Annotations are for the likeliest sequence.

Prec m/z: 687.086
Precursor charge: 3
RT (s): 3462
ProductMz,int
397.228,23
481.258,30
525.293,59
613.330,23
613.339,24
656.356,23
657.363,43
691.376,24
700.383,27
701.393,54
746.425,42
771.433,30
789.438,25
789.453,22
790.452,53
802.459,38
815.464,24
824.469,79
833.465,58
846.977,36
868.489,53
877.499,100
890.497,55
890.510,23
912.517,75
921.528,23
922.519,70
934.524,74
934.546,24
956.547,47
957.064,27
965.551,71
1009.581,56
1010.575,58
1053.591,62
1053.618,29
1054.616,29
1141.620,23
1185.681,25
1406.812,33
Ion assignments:
802.459 → y14++
397.228 → b7++
921.528 → b8
525.293 → b9++
957.064 → b17++
Putative IDs: {"LKTLAEHQQLIPLVEKAK": "75%", "other": "25%"}

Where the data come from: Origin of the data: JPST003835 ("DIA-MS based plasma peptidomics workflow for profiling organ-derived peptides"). The sample was sourced from Mus musculus. Conditions of this sample: material: liver; extract: endogenous peptide extract. No protease digestion was performed before the peptides were measured. Measured on timsTOF HT.